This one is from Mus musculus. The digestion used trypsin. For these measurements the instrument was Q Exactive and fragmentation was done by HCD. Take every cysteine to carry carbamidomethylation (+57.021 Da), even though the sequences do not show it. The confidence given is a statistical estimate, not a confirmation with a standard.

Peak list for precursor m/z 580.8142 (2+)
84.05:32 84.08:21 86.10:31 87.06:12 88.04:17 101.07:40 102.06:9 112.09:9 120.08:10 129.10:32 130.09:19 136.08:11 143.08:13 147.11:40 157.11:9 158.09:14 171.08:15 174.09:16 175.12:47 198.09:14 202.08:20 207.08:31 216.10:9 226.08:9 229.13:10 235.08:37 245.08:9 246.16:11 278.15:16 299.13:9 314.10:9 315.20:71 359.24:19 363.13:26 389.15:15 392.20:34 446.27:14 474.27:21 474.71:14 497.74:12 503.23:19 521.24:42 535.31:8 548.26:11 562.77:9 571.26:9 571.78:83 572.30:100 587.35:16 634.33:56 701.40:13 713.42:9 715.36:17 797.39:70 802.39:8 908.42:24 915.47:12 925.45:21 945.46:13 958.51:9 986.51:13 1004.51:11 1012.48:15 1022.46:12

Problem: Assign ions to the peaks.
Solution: 175.12 = y1 +R | 246.16 = y2 +A | 359.24 = y3 +L | 446.27 = y4 +S | 1004.51 = y9 | 715.36 = b6 | 802.39 = b7 +S | 915.47 = b8 +L | 986.51 = b9 +A | 157.11 = y1-H2O | 158.09 = y1-NH3 | 229.13 = y2-NH3 | 958.51 = a9 | 572.30 = precursor-NH3++ | 84.05 = E-H2O immonium | 86.10 = L/I immonium | 102.06 = E immonium | 112.09 = R-NH3 immonium

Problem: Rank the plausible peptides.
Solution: RICVGESLAR
Assignment confidence: firm, 99%
Probable co-eluting peptide: M(+15.99)SQYLENMK, 2+, precursor 580.26. Ions: 147.11 = y1 | 235.08 = b2 | 278.15 = y2 | 363.13 = b3 | 392.20 = y3 | 521.24 = y4 | 634.33 = y5 | 797.39 = y6 | 925.45 = y7 | 1012.48 = y8